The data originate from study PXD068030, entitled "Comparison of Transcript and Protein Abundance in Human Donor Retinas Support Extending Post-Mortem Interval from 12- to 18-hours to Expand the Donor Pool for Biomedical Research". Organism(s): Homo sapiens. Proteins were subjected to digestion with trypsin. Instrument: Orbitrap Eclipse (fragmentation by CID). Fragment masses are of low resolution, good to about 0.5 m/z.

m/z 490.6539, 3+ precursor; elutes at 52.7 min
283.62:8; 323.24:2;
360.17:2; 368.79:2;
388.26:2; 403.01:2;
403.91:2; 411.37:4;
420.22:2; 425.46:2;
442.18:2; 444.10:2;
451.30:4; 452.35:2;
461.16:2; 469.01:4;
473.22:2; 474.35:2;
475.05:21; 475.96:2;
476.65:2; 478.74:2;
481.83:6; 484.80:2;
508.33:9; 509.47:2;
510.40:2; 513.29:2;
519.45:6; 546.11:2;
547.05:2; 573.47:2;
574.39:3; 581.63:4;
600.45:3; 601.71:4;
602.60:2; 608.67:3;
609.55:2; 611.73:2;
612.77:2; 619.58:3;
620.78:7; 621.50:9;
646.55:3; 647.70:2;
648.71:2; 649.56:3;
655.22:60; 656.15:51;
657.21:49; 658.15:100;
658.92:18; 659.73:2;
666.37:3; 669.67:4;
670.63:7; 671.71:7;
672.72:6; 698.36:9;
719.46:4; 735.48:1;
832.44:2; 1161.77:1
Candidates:
1) [+304.2071]-RFQILGK[+304.2071] (very likely)
Modifications: a TMTpro tag on the N-terminus and a TMTpro tag on K7
Elemental formula: C56[13C]14H118N14[15N]4O15
Matched intensity: 9%
Backbone bonds with an ion: 4 of 6
Protein: DnaJ homolog subfamily C member 9 (DNAJC9, Q8WXX5)
Protein positions: 58-64
Protein's organism: Homo sapiens
Order not shown by the fragments: R1-Q3
Identified fragments: y_1 = 451.30, y_2 = 508.33, y_3 = 621.50, b_3^2 = 368.79, b_4^2 = 425.46, b_5^2 = 481.83, b_6^2 = 510.40, b_3-NH3 = 719.46, b_4-NH3 = 832.44, y_1 isotope = 452.35, y_2 isotope = 509.47